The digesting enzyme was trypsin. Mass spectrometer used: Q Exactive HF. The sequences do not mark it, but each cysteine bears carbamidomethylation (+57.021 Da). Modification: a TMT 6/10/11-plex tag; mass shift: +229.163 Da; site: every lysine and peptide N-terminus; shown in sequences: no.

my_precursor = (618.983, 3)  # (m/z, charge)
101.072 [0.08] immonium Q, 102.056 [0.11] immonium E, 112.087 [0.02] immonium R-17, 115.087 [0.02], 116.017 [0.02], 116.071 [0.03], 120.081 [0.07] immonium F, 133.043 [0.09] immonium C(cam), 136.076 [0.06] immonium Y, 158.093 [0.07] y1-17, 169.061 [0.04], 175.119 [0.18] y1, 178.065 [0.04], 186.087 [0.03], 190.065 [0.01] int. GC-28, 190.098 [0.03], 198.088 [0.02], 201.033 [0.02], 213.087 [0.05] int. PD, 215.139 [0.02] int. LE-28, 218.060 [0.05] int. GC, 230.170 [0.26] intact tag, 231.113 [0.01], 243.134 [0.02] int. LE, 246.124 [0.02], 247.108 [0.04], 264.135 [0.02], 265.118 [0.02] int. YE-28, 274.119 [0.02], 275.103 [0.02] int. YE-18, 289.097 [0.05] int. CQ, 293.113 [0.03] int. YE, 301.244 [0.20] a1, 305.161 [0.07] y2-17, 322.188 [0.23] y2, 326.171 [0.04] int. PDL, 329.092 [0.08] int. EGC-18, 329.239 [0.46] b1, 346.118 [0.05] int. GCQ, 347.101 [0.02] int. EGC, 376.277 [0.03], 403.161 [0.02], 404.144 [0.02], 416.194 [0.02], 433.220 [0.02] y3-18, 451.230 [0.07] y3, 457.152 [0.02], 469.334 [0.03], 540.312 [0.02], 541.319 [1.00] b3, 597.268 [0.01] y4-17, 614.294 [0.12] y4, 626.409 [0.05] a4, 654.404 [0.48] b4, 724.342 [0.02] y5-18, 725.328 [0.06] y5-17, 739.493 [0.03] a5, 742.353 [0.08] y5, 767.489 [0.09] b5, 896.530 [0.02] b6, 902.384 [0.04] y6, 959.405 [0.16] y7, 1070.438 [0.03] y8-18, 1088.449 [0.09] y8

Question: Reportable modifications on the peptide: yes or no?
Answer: No, nothing to report.

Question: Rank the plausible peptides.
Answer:
1. VPDLLEGCQYEFR (0.99)

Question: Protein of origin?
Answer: Titin (Ttn, A2ASS6), residues 18862 to 18874.